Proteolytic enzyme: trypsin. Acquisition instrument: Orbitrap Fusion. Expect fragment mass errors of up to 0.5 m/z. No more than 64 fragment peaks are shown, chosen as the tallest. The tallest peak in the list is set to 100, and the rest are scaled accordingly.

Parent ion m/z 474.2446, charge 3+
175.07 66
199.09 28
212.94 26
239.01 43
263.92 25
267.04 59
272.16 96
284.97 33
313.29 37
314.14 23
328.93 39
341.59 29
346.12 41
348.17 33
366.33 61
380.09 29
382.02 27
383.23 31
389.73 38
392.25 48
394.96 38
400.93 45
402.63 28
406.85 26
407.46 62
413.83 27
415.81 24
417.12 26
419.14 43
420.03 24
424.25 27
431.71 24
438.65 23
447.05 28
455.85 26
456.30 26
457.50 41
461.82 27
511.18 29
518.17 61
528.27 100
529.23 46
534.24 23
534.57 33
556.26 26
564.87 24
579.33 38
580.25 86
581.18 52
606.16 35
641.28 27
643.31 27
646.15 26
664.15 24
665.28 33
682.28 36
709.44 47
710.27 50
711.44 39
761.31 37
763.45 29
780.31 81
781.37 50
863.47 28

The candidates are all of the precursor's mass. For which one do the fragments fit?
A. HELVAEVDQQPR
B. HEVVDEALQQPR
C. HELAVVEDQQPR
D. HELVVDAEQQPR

Select B (HEVVDEALQQPR). Matched ions (b and y): 9 for A, 11 for B, 9 for C and 8 for D.

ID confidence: 99%
Fragment annotation:
y1+	175.07
y2+	272.16
y4+	528.27
y5+	641.28
b2+	267.04
b5+	580.25
b7+	780.31
a2+	239.01
b9++ or y4-NH3+	511.18
y4+ isotope	529.23
b7+ isotope	781.37